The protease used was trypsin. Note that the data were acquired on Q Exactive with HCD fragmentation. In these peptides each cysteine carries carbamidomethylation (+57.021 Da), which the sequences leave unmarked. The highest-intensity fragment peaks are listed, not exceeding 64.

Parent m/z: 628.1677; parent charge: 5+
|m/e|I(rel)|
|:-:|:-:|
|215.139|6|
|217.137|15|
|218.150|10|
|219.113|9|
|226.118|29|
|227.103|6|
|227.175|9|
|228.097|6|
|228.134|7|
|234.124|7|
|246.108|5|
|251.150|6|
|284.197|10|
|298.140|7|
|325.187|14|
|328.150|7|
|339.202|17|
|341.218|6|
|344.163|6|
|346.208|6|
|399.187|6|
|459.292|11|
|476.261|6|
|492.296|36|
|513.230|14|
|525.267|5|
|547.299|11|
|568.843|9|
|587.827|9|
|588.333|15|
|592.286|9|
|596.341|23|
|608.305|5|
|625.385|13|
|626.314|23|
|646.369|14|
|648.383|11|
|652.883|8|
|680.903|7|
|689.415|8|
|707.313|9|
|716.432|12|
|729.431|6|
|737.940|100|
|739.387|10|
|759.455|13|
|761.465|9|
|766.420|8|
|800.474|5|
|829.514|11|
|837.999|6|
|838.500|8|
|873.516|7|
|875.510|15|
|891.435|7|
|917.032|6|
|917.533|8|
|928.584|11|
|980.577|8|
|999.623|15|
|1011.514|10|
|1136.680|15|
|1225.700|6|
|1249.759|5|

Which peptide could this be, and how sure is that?
  TPEANIIKLPNISASIPQLHAVIKELQAK [high, 99%]

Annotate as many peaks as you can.
y13^2+ 737.940, y13^3+ 492.296, internal PQ 226.118, b11^2+ 596.341, b6 626.314, internal IPQ 339.202, y5 588.333, y10 1136.680, y9 999.623, internal PQLHAV 646.369, internal LPN 325.187, b5 513.230, y11^2+ 625.385, y6 716.432, y4 459.292, y7 829.514, internal PQLHA 547.299, y8 928.584, y2 218.150, internal AVI 284.197, y10^2+ 568.843, b11-NH3^2+ 587.827, internal II 227.175, y12^2+ 689.415, b15-H2O^2+ 766.420, b9 980.577, y15^2+ isotope 838.500, y17^2+ isotope 917.533, b12^2+ 652.883, b3 328.150, y12-NH3^2+ 680.903, y16^2+ 873.516, internal NI 228.134, internal PEA 298.140, b4 399.187, internal PE 227.103, internal SAS-H2O 228.097, internal PQLH 476.261, y17^2+ 917.032, y15^2+ 837.999, y13-NH3^2+ 729.431, y3 346.208, internal LH 251.150, internal NII 341.218, y11 1249.759, internal PEANI 525.267, b6-H2O 608.305, internal SAS 246.108